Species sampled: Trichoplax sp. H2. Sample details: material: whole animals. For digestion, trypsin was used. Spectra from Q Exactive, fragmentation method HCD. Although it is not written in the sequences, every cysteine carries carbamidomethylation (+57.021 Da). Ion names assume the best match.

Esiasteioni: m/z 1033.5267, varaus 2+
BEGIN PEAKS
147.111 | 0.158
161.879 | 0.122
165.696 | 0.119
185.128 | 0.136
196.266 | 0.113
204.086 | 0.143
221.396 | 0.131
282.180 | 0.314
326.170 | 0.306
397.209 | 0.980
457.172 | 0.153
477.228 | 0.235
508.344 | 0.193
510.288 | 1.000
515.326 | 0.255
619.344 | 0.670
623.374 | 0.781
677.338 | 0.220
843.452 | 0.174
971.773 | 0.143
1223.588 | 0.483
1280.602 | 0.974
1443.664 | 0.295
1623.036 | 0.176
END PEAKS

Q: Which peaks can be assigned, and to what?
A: 147.111 -> y1 | 477.228 -> y4 | 677.338 -> y6 | 1223.588 -> y11 | 1280.602 -> y12 | 1443.664 -> y13 | 326.170 -> b3 | 397.209 -> b4 | 510.288 -> b5 | 623.374 -> b6 | 843.452 -> b8 | 185.128 -> LA internal | 282.180 -> PLA internal | 508.344 -> PLALL internal

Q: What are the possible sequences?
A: DPLALLYGPTNYATVSQDK
Chance of being right: 99%

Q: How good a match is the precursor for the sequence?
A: Since the calculated m/z is 1033.5257, the error works out to +1.0 ppm.

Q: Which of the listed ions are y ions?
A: y1, y4, y6, y11, y12 and y13.

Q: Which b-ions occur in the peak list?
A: b3, b4, b5, b6 and b8.